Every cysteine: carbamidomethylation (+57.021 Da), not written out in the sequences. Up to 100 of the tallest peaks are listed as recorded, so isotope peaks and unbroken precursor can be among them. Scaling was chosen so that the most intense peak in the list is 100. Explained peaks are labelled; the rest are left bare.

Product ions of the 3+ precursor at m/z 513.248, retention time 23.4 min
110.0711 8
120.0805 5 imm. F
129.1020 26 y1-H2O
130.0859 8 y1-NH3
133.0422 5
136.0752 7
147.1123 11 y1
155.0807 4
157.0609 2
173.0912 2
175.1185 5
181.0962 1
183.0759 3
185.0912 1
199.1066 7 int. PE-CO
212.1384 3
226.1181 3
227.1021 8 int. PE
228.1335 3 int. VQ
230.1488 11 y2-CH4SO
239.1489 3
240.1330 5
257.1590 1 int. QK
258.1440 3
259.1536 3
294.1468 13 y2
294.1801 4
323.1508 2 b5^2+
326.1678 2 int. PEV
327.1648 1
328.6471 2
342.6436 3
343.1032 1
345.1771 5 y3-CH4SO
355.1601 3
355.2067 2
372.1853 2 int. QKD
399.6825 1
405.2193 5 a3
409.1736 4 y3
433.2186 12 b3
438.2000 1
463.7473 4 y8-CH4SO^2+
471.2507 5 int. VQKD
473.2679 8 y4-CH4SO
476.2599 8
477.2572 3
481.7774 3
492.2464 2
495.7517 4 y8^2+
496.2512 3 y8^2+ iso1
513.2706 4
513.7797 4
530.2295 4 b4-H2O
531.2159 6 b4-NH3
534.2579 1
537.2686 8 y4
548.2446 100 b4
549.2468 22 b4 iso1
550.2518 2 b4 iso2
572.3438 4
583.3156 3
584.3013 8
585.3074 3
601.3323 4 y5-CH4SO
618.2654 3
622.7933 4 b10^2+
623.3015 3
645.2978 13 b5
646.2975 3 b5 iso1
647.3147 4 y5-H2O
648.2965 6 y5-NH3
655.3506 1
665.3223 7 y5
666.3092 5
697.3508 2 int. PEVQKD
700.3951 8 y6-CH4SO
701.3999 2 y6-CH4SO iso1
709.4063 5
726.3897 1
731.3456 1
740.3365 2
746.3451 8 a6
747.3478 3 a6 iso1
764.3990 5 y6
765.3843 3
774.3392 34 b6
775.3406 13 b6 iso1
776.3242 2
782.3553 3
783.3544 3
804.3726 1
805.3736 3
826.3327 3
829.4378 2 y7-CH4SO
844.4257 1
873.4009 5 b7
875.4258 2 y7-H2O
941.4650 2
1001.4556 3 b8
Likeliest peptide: RFEDPEVQKDM[Oxidation]K
Posterior probability: 99%
Close rivals: -
Chemical formula: C65H104N18O23S
Bond coverage: 9 of 11
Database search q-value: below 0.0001
Species: Mytilus edulis

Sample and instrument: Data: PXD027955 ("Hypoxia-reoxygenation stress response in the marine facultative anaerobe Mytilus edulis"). Organism: Mytilus edulis. Experimental condition: material: digestive gland mitochondria; extract: phosphoprotein enrichment; treatment: normoxic control. Protease: trypsin. Instrument = Q Exactive.